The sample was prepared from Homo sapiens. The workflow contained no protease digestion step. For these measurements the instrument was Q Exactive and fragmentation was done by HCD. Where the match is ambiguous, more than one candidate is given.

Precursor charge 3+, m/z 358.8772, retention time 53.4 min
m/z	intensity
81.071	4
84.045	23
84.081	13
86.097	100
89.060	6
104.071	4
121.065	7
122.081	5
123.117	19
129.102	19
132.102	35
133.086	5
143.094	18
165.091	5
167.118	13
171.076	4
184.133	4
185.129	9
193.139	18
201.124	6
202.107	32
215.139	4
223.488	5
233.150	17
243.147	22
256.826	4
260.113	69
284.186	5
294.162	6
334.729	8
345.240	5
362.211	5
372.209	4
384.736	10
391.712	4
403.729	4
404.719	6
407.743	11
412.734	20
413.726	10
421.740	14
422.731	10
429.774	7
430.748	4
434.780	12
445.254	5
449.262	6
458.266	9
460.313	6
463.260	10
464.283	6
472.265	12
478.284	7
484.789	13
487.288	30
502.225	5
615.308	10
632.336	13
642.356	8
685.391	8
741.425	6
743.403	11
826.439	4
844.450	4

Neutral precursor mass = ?
Multiplying (m/z − 1.00728) by 3 gives a neutral mass of 1073.610 Da.

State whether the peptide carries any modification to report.
None.

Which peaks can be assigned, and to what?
{"y1+ +L": 132.102, "y2+ +T": 233.150, "y4+ +KV": 460.313, "y7++ +REI": 429.774, "y8++ +D": 487.288, "b4+": 502.225, "b5+ +I": 615.308, "b6+ +K": 743.403, "b6++": 372.209, "b7++ +V": 421.740, "b8++ +T": 472.265, "y2-H2O+": 215.139, "y8-H2O++": 478.284, "b7-H2O++": 412.734, "b8-H2O++": 463.260, "immonium E-H2O": 84.045, "immonium K-NH3": 84.081, "immonium L/I": 86.097}

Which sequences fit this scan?
TDREIKVTL, almost certain, 99%

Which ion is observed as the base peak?
m/z 86.097: immonium L/I, the immonium ion of leucine or isoleucine.

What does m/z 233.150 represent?
m/z 233.150 represents y2+, namely the last 2 residues (TL), charge 1+.

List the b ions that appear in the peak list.
b4, b5, b6, b7 and b8.